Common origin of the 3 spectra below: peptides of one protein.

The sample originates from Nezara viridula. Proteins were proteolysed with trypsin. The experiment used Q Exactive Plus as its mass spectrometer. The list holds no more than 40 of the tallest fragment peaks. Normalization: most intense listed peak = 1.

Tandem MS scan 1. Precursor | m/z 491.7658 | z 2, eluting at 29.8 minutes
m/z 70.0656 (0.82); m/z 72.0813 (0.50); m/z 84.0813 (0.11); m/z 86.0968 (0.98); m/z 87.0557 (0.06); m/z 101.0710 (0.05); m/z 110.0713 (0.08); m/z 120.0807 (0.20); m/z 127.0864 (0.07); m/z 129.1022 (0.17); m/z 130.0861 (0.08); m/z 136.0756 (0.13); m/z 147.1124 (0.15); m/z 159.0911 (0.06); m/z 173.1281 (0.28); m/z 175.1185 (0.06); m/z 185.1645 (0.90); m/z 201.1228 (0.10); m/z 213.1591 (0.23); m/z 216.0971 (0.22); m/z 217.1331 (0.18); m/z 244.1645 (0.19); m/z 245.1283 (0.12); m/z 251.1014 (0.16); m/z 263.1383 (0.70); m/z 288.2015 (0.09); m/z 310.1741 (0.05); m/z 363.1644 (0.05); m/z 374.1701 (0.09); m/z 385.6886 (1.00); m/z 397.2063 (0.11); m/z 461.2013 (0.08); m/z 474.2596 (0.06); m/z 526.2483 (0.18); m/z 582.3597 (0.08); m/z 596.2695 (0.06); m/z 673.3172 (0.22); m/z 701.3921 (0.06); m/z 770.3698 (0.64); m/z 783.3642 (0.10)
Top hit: LVPFESYK (confidence 0.99)
Explained peaks:
y_6++	385.6886
imm. L/I	86.0968
a_2+	185.1645
imm. P	70.0656
y_6+	770.3698
imm. V	72.0813
b_2+	213.1591
y_5+	673.3172
imm. F	120.0807
y_4+	526.2483
internal PF-CO	217.1331
y_1-H2O+	129.1022
internal SY	251.1014
y_1+	147.1124
imm. Y	136.0756
internal PF	245.1283
y_3+	397.2063
imm. K-NH3	84.0813
internal PFE	374.1701
internal PFES	461.2013
y_1-NH3+	130.0861
y_2+	310.1741

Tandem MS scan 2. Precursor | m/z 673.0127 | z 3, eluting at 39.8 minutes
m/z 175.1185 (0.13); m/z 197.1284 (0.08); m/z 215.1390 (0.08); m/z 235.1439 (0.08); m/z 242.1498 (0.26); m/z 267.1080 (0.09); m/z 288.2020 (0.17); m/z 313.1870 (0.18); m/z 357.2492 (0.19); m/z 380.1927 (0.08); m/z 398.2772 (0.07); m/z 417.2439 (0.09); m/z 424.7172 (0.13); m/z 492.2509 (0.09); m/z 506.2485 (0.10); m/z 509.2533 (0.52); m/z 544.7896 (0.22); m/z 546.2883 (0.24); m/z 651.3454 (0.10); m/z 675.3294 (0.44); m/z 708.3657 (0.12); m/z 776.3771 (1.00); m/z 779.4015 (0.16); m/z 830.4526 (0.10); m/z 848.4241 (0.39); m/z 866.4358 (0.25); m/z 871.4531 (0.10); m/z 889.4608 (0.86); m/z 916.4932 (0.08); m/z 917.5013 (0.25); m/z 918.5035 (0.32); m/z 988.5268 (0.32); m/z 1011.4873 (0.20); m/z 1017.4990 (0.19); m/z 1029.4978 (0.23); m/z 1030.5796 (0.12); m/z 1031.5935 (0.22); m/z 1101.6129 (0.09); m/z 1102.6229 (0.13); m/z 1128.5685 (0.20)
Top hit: EHLTGLGASYVLTEEELR (confidence 0.99)
Explained peaks:
y_6+	776.3771
y_7+	889.4608
y_5+	675.3294
b_9-H2O+	848.4241
y_8+	988.5268
internal LGA	242.1498
b_9+	866.4358
y_4+	546.2883
b_10+	1029.4978
b_10-H2O+	1011.4873
b_11+	1128.5685
y_2+	288.2020
b_8+	779.4015
y_1+	175.1185
b_9-H2O++	424.7172
b_7+	708.3657
b_10-H2O++	506.2485
b_6+	651.3454
y_7-H2O+	871.4531
b_2+	267.1080
y_3+	417.2439
b_3+	380.1927
internal LT-H2O	197.1284
internal LT	215.1390

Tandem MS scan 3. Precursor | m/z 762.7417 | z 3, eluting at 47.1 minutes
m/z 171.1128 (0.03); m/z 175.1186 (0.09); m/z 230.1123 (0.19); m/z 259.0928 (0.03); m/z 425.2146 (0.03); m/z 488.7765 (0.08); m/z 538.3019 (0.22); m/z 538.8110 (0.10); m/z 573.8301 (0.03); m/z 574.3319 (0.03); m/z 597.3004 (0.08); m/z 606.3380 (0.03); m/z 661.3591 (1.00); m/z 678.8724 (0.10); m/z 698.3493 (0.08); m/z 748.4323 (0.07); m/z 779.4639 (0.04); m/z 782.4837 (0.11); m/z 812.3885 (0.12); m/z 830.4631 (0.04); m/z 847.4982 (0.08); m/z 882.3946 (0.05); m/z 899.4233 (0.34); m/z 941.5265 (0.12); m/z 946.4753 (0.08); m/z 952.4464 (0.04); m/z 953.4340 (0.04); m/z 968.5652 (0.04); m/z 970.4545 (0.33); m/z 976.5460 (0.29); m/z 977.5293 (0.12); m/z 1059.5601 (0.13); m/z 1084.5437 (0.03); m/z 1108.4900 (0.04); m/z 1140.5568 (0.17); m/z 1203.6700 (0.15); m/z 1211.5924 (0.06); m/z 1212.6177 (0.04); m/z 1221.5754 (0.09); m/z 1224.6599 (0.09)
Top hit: IPNNVPLVEVAGIASNTSTAYR (confidence 0.99)
Explained peaks:
y_8+	899.4233
y_9+	970.4545
b_9+	976.5460
b_5+	538.3019
y_11+	1140.5568
b_12+	1203.6700
y_7+	812.3885
y_1+	175.1186
y_5+	597.3004
y_6+	698.3493
b_8+	847.4982
b_7+	748.4323
y_12+	1211.5924
y_8-NH3+	882.3946
y_9-NH3+	953.4340
b_8-NH3+	830.4631
y_9-H2O+	952.4464
internal PNNV	425.2146
internal VA	171.1128

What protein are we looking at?
Enoyl-[acyl-carrier-protein] reductase, mitochondrial (NEZAVI_LOCUS14956, A0A9P0MYJ9).

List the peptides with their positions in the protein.
IPNNVPLVEVAGIASNTSTAYR (142-163), EHLTGLGASYVLTEEELR (216-233), LVPFESYK (337-344).

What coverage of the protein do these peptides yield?
They cover 13% of the protein, 48 of its 381 residues.